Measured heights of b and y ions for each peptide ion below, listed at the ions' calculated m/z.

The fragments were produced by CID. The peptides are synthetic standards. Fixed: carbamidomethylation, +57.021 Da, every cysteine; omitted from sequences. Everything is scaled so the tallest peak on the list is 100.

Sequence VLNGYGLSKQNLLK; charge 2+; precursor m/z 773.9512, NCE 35
- 260.197,6.8 [y2]
- 327.203,3.3 [b3]
- 373.281,3.4 [y3]
- 384.224,5.4 [b4]
- 472.300,2.7 [y8^2]
- 487.324,10.8 [y4]
- 500.811,3.6 [y9^2]
- 547.287,17.9 [b5]
- 582.343,8.4 [y10^2]
- 587.814,14.9 [b11^2]
- 604.309,3.4 [b6]
- 610.854,21.6 [y11^2]
- 615.382,17.1 [y5]
- 644.356,19.0 [b12^2]
- 667.875,100.0 [y12^2]
- 717.393,8.4 [b7]
- 724.417,33.9 [y13^2]
- 743.477,23.8 [y6]
- 804.425,2.3 [b8]
- 830.509,59.4 [y7]
- 932.520,2.5 [b9]
- 943.594,39.7 [y8]
- 1000.615,81.6 [y9]
- 1060.579,8.2 [b10]
- 1163.678,15.9 [y10]
- 1174.621,6.3 [b11]
- 1220.700,16.5 [y11]
- 1287.706,13.9 [b12]
- 1334.743,17.3 [y12]
- 1400.790,14.0 [b13]
- 1447.827,0.2 [y13]

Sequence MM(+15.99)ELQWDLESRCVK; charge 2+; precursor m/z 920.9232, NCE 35
- 279.083,3.7 [b2]
- 406.212,6.7 [y3]
- 408.126,8.6 [b3]
- 446.239,3.6 [y7^2]
- 521.210,15.9 [b4]
- 562.313,6.9 [y4]
- 596.793,0.6 [y9^2]
- 649.268,44.0 [b5]
- 649.345,44.0 [y5]
- 660.822,7.6 [y10^2]
- 717.364,28.9 [y11^2]
- 718.321,5.8 [b11^2]
- 778.388,11.4 [y6]
- 781.885,23.8 [y12^2]
- 798.336,3.9 [b12^2]
- 835.348,20.4 [b6]
- 855.403,6.4 [y13^2]
- 891.472,100.0 [y7]
- 950.375,10.4 [b7]
- 1006.499,27.4 [y8]
- 1063.459,2.3 [b8]
- 1192.501,47.5 [b9]
- 1192.578,47.5 [y9]
- 1279.533,2.3 [b10]
- 1320.636,17.7 [y10]
- 1433.721,4.2 [y11]
- 1435.634,5.2 [b11]
- 1562.763,4.9 [y12]
- 1595.665,3.2 [b12]
- 1694.734,8.1 [b13]

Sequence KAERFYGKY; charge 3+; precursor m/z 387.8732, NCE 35
- 165.095,4.9 [b3^2]
- 182.081,11.0 [y1]
- 184.102,0.3 [y3^2]
- 200.139,0.2 [b2]
- 243.145,0.5 [b4^2]
- 265.634,0.5 [y4^2]
- 310.176,1.0 [y2]
- 316.679,0.5 [b5^2]
- 329.182,0.3 [b3]
- 339.168,0.6 [y5^2]
- 367.198,13.2 [y3]
- 398.211,0.4 [b6^2]
- 417.219,3.5 [y6^2]
- 426.722,7.0 [b7^2]
- 481.740,10.4 [y7^2]
- 517.259,100.0 [y8^2]
- 530.261,1.0 [y4]
- 632.352,0.1 [b5]
- 677.329,0.6 [y5]
- 795.415,0.2 [b6]
- 833.430,0.1 [y6]
- 852.436,3.5 [b7]

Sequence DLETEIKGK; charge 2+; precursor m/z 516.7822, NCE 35
- 147.113,0.2 [y1]
- 204.134,12.8 [y2]
- 223.160,0.1 [y4^2]
- 229.118,35.4 [b2]
- 332.229,11.9 [y3]
- 338.205,1.5 [y6^2]
- 358.161,14.2 [b3]
- 402.727,22.6 [y7^2]
- 415.219,0.8 [b7^2]
- 443.729,0.7 [b8^2]
- 445.313,30.0 [y4]
- 459.269,66.4 [y8^2]
- 574.356,25.4 [y5]
- 588.251,9.7 [b5]
- 675.404,100.0 [y6]
- 701.335,9.5 [b6]
- 804.446,83.3 [y7]
- 829.430,0.8 [b7]
- 886.452,4.2 [b8]
- 917.530,0.2 [y8]

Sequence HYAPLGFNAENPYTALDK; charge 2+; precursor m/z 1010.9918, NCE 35
- 301.130,12.8 [b2]
- 372.167,12.7 [b3]
- 375.224,2.8 [y3]
- 446.261,5.1 [y4]
- 486.240,1.2 [b9^2]
- 547.309,4.7 [y5]
- 550.762,0.1 [b10^2]
- 561.277,0.5 [y10^2]
- 582.303,6.4 [b5]
- 618.299,0.8 [y11^2]
- 639.325,3.6 [b6]
- 656.309,1.1 [b12^2]
- 710.372,2.1 [y6]
- 776.886,1.0 [y14^2]
- 786.393,10.6 [b7]
- 788.365,1.1 [b14^2]
- 807.425,31.2 [y7]
- 823.884,3.5 [b15^2]
- 825.412,27.2 [y15^2]
- 860.931,49.2 [y16^2]
- 880.426,2.9 [b16^2]
- 900.436,4.3 [b8]
- 921.468,18.8 [y8]
- 942.462,9.3 [y17^2]
- 971.473,8.2 [b9]
- 1050.510,7.8 [y9]
- 1100.516,16.4 [b10]
- 1121.547,11.0 [y10]
- 1214.559,32.9 [b11]
- 1235.590,22.3 [y11]
- 1311.612,1.7 [b12]
- 1382.659,11.4 [y12]
- 1439.680,25.8 [y13]
- 1474.675,7.0 [b13]
- 1552.764,1.9 [y14]
- 1575.723,4.6 [b14]
- 1646.760,3.8 [b15]
- 1649.817,100.0 [y15]
- 1720.854,50.9 [y16]
- 1759.844,7.1 [b16]
- 1874.871,4.6 [b17]
- 1883.917,1.9 [y17]

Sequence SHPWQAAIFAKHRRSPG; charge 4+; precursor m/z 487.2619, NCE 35
- 173.092,1.8 [y2]
- 225.098,11.0 [b2]
- 237.133,0.4 [y6^3]
- 254.619,0.4 [b4^2]
- 260.124,4.5 [y3]
- 279.832,0.6 [y7^3]
- 303.511,0.4 [y8^3]
- 318.648,3.6 [b5^2]
- 322.151,1.4 [b3]
- 352.533,2.2 [y9^3]
- 354.167,7.1 [b6^2]
- 355.196,2.8 [y6^2]
- 389.685,8.1 [b7^2]
- 390.228,8.1 [y10^3]
- 413.221,2.6 [b11^3]
- 413.907,6.7 [y11^3]
- 416.225,2.5 [y4]
- 419.244,2.0 [y7^2]
- 437.586,3.3 [y12^3]
- 446.227,3.1 [b8^2]
- 454.762,8.0 [y8^2]
- 458.907,6.7 [b12^3]
- 508.230,3.0 [b4]
- 510.941,0.9 [b13^3]
- 519.761,1.4 [b9^2]
- 528.297,16.1 [y9^2]
- 542.299,2.2 [y14^3]
- 555.280,1.7 [b10^2]
- 562.974,1.4 [b14^3]
- 572.326,2.5 [y5]
- 574.650,100.0 [y15^3]
- 584.839,34.8 [y10^2]
- 619.327,2.7 [b11^2]
- 620.336,21.6 [y16^3]
- 620.357,21.6 [y11^2]
- 624.336,10.2 [b16^3]
- 636.289,5.9 [b5]
- 655.876,23.2 [y12^2]
- 687.857,0.8 [b12^2]
- 707.326,3.7 [b6]
- 709.385,1.1 [y6]
- 719.905,4.0 [y13^2]
- 778.363,3.3 [b7]
- 812.945,1.5 [y14^2]
- 837.480,0.1 [y7]
- 861.471,0.4 [y15^2]
- 887.474,0.1 [b15^2]
- 891.447,0.5 [b8]
- 930.000,0.1 [y16^2]
- 1055.586,0.1 [y9]
- 1109.553,0.1 [b10]

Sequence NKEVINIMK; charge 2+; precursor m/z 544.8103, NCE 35
- 236.132,0.2 [b4^2]
- 243.145,14.4 [b2]
- 253.144,0.3 [y4^2]
- 278.153,6.3 [y2]
- 349.695,0.9 [b6^2]
- 359.220,0.9 [y6^2]
- 372.188,19.2 [b3]
- 391.237,3.0 [y3]
- 406.237,1.1 [b7^2]
- 423.741,0.7 [y7^2]
- 471.256,13.3 [b4]
- 487.789,21.5 [y8^2]
- 505.280,16.4 [y4]
- 584.340,7.2 [b5]
- 618.364,27.4 [y5]
- 698.383,4.0 [b6]
- 717.433,57.8 [y6]
- 811.467,9.0 [b7]
- 846.475,100.0 [y7]
- 942.508,11.1 [b8]
- 974.570,0.5 [y8]

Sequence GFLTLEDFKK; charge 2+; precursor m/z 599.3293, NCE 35
- 205.097,13.0 [b2]
- 275.208,2.6 [y2]
- 318.181,11.8 [b3]
- 390.219,2.0 [y6^2]
- 419.229,13.9 [b4]
- 422.276,17.5 [y3]
- 440.742,13.4 [y7^2]
- 526.277,0.7 [b9^2]
- 532.313,5.1 [b5]
- 537.303,19.9 [y4]
- 570.819,4.9 [y9^2]
- 661.356,3.6 [b6]
- 666.346,48.4 [y5]
- 776.383,6.8 [b7]
- 779.430,58.4 [y6]
- 880.477,100.0 [y7]
- 923.451,6.9 [b8]
- 993.562,26.9 [y8]
- 1051.546,4.4 [b9]
- 1140.630,0.1 [y9]

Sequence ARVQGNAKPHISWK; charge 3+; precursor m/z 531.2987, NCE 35
- 164.111,0.5 [b3^2]
- 167.100,0.6 [y2^2]
- 210.616,0.2 [y3^2]
- 228.140,4.7 [b4^2]
- 228.146,4.7 [b2]
- 267.158,0.3 [y4^2]
- 327.214,3.5 [b3]
- 333.192,9.8 [y2]
- 335.687,4.5 [y5^2]
- 349.191,2.7 [b7^2]
- 384.214,27.1 [y6^2]
- 413.238,2.8 [b8^2]
- 420.224,14.4 [y3]
- 448.261,7.0 [y7^2]
- 455.272,14.9 [b4]
- 483.780,6.4 [y8^2]
- 512.294,7.3 [b5]
- 533.308,0.8 [y4]
- 569.312,2.9 [y10^2]
- 586.836,20.2 [b11^2]
- 626.337,16.8 [b6]
- 630.352,22.4 [b12^2]
- 633.341,3.7 [y11^2]
- 670.367,12.5 [y5]
- 682.875,6.8 [y12^2]
- 697.374,60.8 [b7]
- 723.392,50.5 [b13^2]
- 767.420,100.0 [y6]
- 825.469,26.0 [b8]
- 895.515,2.7 [y7]
- 922.522,0.7 [b9]
- 966.552,1.0 [y8]
- 1059.581,0.1 [b10]
- 1080.595,0.5 [y9]
- 1137.616,0.1 [y10]
- 1172.665,0.1 [b11]

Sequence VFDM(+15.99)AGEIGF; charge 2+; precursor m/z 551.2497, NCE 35
- 166.086,25.5 [y1]
- 223.108,57.1 [y2]
- 247.144,0.2 [b2]
- 336.192,44.0 [y3]
- 362.171,5.4 [b3]
- 465.234,12.3 [y4]
- 509.206,19.6 [b4]
- 522.256,27.6 [y5]
- 580.244,27.7 [b5]
- 593.293,21.2 [y6]
- 637.265,19.6 [b6]
- 740.328,4.7 [y7]
- 766.308,70.9 [b7]
- 855.355,0.7 [y8]
- 879.392,100.0 [b8]
- 936.413,67.4 [b9]
- 1002.424,0.4 [y9]

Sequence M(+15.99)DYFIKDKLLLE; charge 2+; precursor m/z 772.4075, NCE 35
- 261.145,18.1 [y2]
- 263.070,22.4 [b2]
- 374.229,4.2 [y3]
- 407.694,0.4 [b6^2]
- 426.133,76.3 [b3]
- 465.207,0.3 [b7^2]
- 486.310,2.9 [y8^2]
- 487.313,3.9 [y4]
- 529.255,2.1 [b8^2]
- 559.845,3.0 [y9^2]
- 573.201,31.5 [b4]
- 585.797,12.2 [b9^2]
- 615.408,16.6 [y5]
- 641.376,74.2 [y10^2]
- 642.339,53.1 [b10^2]
- 686.285,32.3 [b5]
- 698.881,100.0 [b11^2]
- 698.890,100.0 [y11^2]
- 730.435,24.0 [y6]
- 814.380,2.3 [b6]
- 858.529,70.6 [y7]
- 929.407,14.4 [b7]
- 971.614,92.2 [y8]
- 1057.502,15.2 [b8]
- 1118.682,24.6 [y9]
- 1170.586,20.6 [b9]
- 1281.745,5.8 [y10]
- 1283.670,34.6 [b10]
- 1396.755,2.0 [b11]
- 1396.772,2.0 [y11]

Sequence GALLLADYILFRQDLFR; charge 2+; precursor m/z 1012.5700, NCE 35
- 322.187,0.5 [y2]
- 355.234,1.4 [b4]
- 435.271,27.9 [y3]
- 468.318,1.3 [b5]
- 539.355,3.9 [b6]
- 550.298,3.5 [y4]
- 604.351,2.1 [y9^2]
- 654.382,1.7 [b7]
- 678.357,9.8 [y5]
- 685.883,100.0 [y10^2]
- 743.396,16.9 [y11^2]
- 778.915,1.9 [y12^2]
- 795.438,1.4 [b14^2]
- 817.445,9.2 [b8]
- 834.458,2.7 [y6]
- 835.457,5.3 [y13^2]
- 891.999,3.6 [y14^2]
- 925.514,3.1 [b16^2]
- 930.529,3.2 [b9]
- 948.541,10.0 [y15^2]
- 981.526,6.3 [y7]
- 1043.614,0.8 [b10]
- 1094.611,3.0 [y8]
- 1190.682,5.3 [b11]
- 1207.695,1.2 [y9]
- 1346.783,4.0 [b12]
- 1370.758,4.5 [y10]
- 1474.842,1.4 [b13]
- 1485.785,1.5 [y11]
- 1556.822,0.1 [y12]
- 1589.869,29.9 [b14]
- 1669.906,0.2 [y13]
- 1702.953,0.3 [b15]
- 1782.990,3.4 [y14]
- 1850.021,4.5 [b16]

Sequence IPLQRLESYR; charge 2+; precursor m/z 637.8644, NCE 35
- 211.144,8.1 [b2]
- 324.228,2.3 [b3]
- 334.174,0.4 [y5^2]
- 338.182,8.2 [y2]
- 361.240,1.0 [b6^2]
- 425.214,100.0 [y3]
- 452.287,4.7 [b4]
- 469.277,2.9 [b8^2]
- 476.254,12.3 [y7^2]
- 532.796,9.5 [y8^2]
- 554.257,14.5 [y4]
- 581.322,60.2 [y9^2]
- 608.388,27.5 [b5]
- 667.341,36.4 [y5]
- 721.472,6.7 [b6]
- 823.442,8.9 [y6]
- 850.515,97.3 [b7]
- 937.547,10.9 [b8]
- 951.501,3.7 [y7]
- 1064.585,1.8 [y8]
- 1100.610,37.6 [b9]
- 1161.637,1.4 [y9]

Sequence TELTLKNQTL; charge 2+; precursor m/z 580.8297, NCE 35
- 231.098,42.3 [b2]
- 233.150,13.8 [y2]
- 344.182,29.1 [b3]
- 358.719,0.2 [y6^2]
- 361.208,0.9 [y3]
- 409.243,4.8 [y7^2]
- 445.229,21.2 [b4]
- 464.759,4.8 [b8^2]
- 465.785,20.3 [y8^2]
- 475.251,12.3 [y4]
- 515.282,100.0 [b9^2]
- 530.306,7.3 [y9^2]
- 558.313,32.7 [b5]
- 603.346,65.4 [y5]
- 686.408,9.5 [b6]
- 716.430,44.3 [y6]
- 800.451,10.3 [b7]
- 817.478,64.5 [y7]
- 928.510,31.5 [b8]
- 930.562,68.6 [y8]
- 1029.557,5.2 [b9]